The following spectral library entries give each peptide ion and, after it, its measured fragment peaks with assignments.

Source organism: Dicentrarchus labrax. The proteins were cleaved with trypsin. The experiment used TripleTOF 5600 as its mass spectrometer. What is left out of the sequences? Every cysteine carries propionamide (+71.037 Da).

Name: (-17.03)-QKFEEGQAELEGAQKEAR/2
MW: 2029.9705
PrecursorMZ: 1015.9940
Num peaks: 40
240.1379 15 b2
246.1534 32 y2
351.1637 35
369.1950 23 b3-H2O
375.2057 10 y3
387.2057 10 b3
470.2280 18
480.2082 10
497.1991 10
498.2169 20
503.2872 25 y4
516.2436 30 b4
599.2590 10
627.2731 15 b5-H2O
631.3486 20 y5
645.2884 20 b5
693.8651 10 y13++
702.3557 23
756.3564 15
759.4096 75 y7
813.3430 12 b7-NH3
830.3646 18 b7
871.4451 15
888.4509 53 y8
896.4215 23 y16++
901.4199 23 b8
984.4906 12
1001.5390 97 y9
1012.8478 15
1030.4412 20 b9
1130.5784 61 y10
1143.5347 15 b10
1201.6127 100 y11
1272.5822 28 b11
1311.6257 15
1329.7045 38
1386.6973 96 y13
1387.7402 15
1644.7690 15 y15
2013.0011 45
Probability correct: 99%

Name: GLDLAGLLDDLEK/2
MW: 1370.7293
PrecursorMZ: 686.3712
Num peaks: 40
143.1234 3
171.1196 4
201.1257 5
214.1594 3
229.1230 5
243.1381 2
258.1466 4 a3
270.1469 3
276.1581 4 y2
286.1461 35 b3
300.1567 3 internal DLA
310.2197 4
312.1680 3
327.2341 3
344.1490 5 internal LDD
357.1803 9 internal DLAG
368.2175 3
371.2344 9 y3-H2O
389.2415 6 y3
397.2541 3
399.2343 8
424.2559 5
425.2454 6
442.2698 13 a5
470.2617 14 b5
504.2700 8 y4
514.2559 3
586.2934 3
609.3307 2
612.3708 2 a7
619.3061 14 y5
622.3610 5 b7-H2O
640.3666 6 b7
698.3661 3
732.3794 30 y6
845.4664 15 y7
902.4901 100 y8
973.5283 55 y9
1086.6125 8 y10
1201.6327 12 y11
Probability correct: 99%

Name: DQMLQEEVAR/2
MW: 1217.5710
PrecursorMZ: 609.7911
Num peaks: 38
133.0622 6
226.0802 6 b2-H2O
227.0689 9 b2-NH3
241.0766 5
243.3393 3
244.0950 56 b2
246.1609 9 y2
258.1094 5 internal QE
259.0986 9
312.1166 5
345.2255 9 y3
361.2037 21
369.1332 8
375.1340 30 b3
474.2637 23 y4
488.2186 14 b4
498.1709 8
513.8099 9
531.7379 9
533.2517 32
569.2180 6
600.7819 6 precursor-H2O++
603.3138 27 y5
632.3116 12
668.2993 6
703.3694 12
713.3494 13 y6-H2O
714.3381 4 y6-NH3
731.3627 85 y6
732.3790 5
844.4587 100 y7
874.3401 3
879.4705 3
889.4233 9
960.4573 18
975.4911 85 y8
985.5036 3
1439.6676 2
Probability correct: 99%